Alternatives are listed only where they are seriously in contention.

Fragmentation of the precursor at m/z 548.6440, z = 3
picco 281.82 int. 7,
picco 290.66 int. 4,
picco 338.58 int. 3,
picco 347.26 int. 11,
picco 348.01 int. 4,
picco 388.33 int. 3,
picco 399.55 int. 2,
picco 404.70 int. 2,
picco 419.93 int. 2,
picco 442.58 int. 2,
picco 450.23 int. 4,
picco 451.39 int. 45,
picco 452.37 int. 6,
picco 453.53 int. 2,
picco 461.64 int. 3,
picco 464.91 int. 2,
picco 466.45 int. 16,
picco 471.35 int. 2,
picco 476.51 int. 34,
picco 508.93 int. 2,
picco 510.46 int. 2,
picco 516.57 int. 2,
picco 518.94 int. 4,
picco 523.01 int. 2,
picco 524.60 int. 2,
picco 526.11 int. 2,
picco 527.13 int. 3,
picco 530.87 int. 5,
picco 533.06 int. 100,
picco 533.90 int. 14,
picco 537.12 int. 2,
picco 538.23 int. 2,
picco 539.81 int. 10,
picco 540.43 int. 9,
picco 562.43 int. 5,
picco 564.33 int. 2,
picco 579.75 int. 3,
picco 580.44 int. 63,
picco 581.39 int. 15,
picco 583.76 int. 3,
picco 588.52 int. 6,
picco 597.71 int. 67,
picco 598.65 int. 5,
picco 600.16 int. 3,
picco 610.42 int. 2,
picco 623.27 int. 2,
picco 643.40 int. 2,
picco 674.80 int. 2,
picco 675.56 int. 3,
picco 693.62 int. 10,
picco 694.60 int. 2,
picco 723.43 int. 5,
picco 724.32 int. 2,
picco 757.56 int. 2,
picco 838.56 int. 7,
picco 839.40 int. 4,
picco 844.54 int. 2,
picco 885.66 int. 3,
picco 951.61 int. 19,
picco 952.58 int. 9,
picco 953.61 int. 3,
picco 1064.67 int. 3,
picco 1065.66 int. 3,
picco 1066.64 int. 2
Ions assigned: 451.39 [y1]; 580.44 [y2]; 693.62 [y3]; 347.26 [y3++]; 610.42 [b5]; 723.43 [b6]; 838.56 [b7]; 419.93 [b7++]; 951.61 [b8]; 476.51 [b8++]; 1064.67 [b9]; 533.06 [b9++]; 597.71 [b10++]; 562.43 [y2-H2O]; 675.56 [y3-H2O]; 581.39 [y2 isotope]; 694.60 [y3 isotope]; 724.32 [b6 isotope]; 839.40 [b7 isotope]; 952.58 [b8 isotope]
Peptide matches:
1. HTQWGIDILEK[TMTpro], very likely, 95%
Modified residues: a TMTpro tag on K11; Formula: C69[13C]7H119N17[15N]2O21; Explained intensity: 71%; Bond coverage: 6 of 10; Protein: Formin-binding protein 1 (FNBP1, Q96RU3); Location: 17-27; Organism: Homo sapiens; Neutral mass: 1642.910 Da; Stretches of unproven order: H1-G5

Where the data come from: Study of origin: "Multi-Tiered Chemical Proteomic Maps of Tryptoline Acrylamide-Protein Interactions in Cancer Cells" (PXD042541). Organism of origin: Homo sapiens. The digest was prepared with trypsin. Fragmentation was carried out by CID. Fragment tolerance: 0.5 m/z.